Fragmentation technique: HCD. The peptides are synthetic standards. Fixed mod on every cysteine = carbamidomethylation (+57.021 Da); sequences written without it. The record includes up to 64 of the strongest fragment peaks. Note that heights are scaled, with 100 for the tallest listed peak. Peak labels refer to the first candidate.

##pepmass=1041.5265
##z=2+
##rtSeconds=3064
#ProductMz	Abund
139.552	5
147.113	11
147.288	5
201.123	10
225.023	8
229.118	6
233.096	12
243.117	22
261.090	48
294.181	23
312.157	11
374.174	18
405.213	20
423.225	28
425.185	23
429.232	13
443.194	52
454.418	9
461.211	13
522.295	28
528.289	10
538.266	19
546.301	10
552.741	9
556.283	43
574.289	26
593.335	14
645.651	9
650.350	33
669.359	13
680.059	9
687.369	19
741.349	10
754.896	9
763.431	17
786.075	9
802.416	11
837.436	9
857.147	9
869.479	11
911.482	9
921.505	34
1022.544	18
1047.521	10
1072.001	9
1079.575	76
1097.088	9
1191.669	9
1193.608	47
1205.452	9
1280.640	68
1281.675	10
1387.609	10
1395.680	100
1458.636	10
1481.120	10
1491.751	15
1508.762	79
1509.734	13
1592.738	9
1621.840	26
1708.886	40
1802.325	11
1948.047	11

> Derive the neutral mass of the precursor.
M = (m/z − 1.00728) × 2 = 2081.038 Da.

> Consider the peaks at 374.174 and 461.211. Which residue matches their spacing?
Spacing 87.037 -> serine (S), residue mass 87.032.

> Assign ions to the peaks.
147.113 y(1) | 294.181 y(2) | 423.225 y(3) | 522.295 y(4) | 593.335 y(5) | 650.350 y(6) | 763.431 y(7) | 921.505 y(9) | 1022.544 y(10) | 1079.575 y(11) | 1193.608 y(12) | 1280.640 y(13) | 1395.680 y(14) | 1508.762 y(15) | 754.896 y(15)²⁺ | 1621.840 y(16) | 1708.886 y(17) | 911.482 y(18)²⁺ | 261.090 b(2) | 374.174 b(3) | 461.211 b(4) | 574.289 b(5) | 687.369 b(6) | 802.416 b(7) | 405.213 y(3)-H2O | 1491.751 y(15)-NH3 | 443.194 b(4)-H2O | 556.283 b(5)-H2O | 669.359 b(6)-H2O | 233.096 a(2) | 201.123 int. IS | 229.118 int. LD | 429.232 int. SLLD

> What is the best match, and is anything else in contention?
- EMISLLDSNGTGTLGAVEFK	firm

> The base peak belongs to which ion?
m/z 1395.680 corresponds to y(14), i.e. the last 14 residues (DSNGTGTLGAVEFK), charge 1+.

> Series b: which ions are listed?
b2, b3, b4, b5, b6 and b7.

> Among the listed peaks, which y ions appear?
y1, y2, y3, y4, y5, y6, y7, y9, y10, y11, y12, y13, y14, y15, y16, y17 and y18.

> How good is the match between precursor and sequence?
The expected m/z is 1041.5248, making the error +1.6 ppm.